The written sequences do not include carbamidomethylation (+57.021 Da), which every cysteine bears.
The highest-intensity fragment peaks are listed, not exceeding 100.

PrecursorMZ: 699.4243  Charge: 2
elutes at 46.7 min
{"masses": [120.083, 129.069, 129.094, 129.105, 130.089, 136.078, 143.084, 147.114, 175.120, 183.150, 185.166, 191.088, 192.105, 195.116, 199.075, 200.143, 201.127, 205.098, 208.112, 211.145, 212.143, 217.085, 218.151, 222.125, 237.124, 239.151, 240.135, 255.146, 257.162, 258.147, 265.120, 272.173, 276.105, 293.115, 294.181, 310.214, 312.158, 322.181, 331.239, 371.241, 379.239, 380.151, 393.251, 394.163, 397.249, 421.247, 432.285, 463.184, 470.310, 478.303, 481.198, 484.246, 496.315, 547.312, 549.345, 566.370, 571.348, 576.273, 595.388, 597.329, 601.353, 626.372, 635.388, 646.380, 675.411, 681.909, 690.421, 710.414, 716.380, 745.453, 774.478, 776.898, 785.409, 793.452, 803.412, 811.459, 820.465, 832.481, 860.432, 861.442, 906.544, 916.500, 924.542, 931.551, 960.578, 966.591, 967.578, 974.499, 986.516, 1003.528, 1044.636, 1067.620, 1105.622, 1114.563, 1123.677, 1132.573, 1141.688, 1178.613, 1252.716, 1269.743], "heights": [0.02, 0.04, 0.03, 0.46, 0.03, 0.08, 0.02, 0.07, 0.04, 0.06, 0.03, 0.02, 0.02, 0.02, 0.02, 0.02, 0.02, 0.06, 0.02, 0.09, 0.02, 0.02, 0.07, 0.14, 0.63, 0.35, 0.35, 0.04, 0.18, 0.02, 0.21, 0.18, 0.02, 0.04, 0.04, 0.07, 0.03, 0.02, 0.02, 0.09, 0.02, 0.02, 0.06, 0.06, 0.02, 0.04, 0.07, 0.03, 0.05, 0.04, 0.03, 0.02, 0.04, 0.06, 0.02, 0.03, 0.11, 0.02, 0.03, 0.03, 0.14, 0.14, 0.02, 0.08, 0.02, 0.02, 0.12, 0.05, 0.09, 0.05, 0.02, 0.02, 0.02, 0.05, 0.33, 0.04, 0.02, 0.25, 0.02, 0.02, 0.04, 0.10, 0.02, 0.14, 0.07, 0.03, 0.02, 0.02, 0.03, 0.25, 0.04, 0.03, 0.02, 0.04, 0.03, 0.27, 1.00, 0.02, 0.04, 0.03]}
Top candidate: KQPLVSVVDTIAK, probability 99%
PTMs: none
Precursor mass error: +3.6 ppm
Matched intensity: 45%
Bonds covered: 12 of 12
Protein: V-type proton ATPase subunit C 2 (ATP6V1C2, Q8NEY4)
Position in protein: 114-126
Observed mass: 1396.834 Da
Stretches of unproven order: none
Interpreted peaks: 147.11 [y(1)], 218.15 [y(2)], 331.24 [y(3)], 432.29 [y(4)], 547.31 [y(5)], 646.38 [y(6)], 745.45 [y(7)], 832.48 [y(8)], 931.55 [y(9)], 1044.64 [y(10)], 1141.69 [y(11)], 571.35 [y(11)++], 1269.74 [y(12)], 257.16 [b(2)], 566.37 [b(5)], 1067.62 [b(10)], 626.37 [b(12)++], 130.09 [y(1)-NH3], 201.13 [y(2)-NH3], 1123.68 [y(11)-H2O], 1252.72 [y(12)-NH3], 239.15 [b(2)-H2O], 240.14 [b(2)-NH3], 549.35 [b(5)-NH3], 635.39 [b(6)-H2O], 690.42 [parent-H2O++], 183.15 [internal-PL-CO], 199.08 [internal-DT-H2O], 211.15 [internal-PL], 217.09 [internal-DT], 310.21 [internal-PLV], 397.25 [internal-PLVS], 496.32 [internal-PLVSV], 595.39 [internal-PLVSVV]
Likely interfering peptide: TYESLSDMVVPR (2+), giving 175.12 [y(1)], 265.12 [b(2)], 272.17 [y(2)], 371.24 [y(3)], 394.16 [b(3)], 470.31 [y(4)], 481.20 [b(4)], 601.35 [y(5)], 716.38 [y(6)], 803.41 [y(7)], 916.50 [y(8)], 1003.53 [y(9)], 1132.57 [y(10)]

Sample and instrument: Species sampled: Homo sapiens. These are HCD spectra.